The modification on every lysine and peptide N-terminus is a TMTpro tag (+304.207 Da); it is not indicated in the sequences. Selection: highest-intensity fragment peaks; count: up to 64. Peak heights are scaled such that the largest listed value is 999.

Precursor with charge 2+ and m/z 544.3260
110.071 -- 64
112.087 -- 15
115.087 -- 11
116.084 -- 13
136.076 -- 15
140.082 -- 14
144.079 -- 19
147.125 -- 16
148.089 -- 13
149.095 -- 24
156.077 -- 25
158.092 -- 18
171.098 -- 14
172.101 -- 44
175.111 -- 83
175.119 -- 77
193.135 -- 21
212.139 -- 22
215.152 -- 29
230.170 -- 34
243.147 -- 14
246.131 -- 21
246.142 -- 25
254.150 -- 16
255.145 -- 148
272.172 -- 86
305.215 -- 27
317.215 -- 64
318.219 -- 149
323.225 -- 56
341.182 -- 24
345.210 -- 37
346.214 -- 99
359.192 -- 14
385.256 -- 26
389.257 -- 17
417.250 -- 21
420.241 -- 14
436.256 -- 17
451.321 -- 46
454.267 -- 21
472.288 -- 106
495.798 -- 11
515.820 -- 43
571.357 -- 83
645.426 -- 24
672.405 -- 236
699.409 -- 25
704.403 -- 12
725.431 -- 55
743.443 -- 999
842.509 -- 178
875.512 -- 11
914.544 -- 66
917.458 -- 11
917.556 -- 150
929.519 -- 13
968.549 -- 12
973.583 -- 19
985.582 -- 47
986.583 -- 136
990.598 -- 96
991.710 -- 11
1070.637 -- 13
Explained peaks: 175.119 [y1+ +R] | 385.256 [y3+ +PL] | 472.288 [y4+ +S] | 420.241 [b1+ +D] | 158.092 [y1-NH3+] | 112.087 [immonium R-NH3] | 305.215 [whole tag]
Possible sequences:
1. DVPSPLR, low, 60%
2. other, low, 40%
Neutral mass: 1086.637 Da

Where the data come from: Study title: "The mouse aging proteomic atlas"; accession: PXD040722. Species of origin: Mus musculus. The sample: strain: C57BL/6J; genotype: wild type; mixed in run: ages 6, 15, 24 and 30 months. Protease for the digest: trypsin. The measurements were made on Orbitrap Fusion Lumos.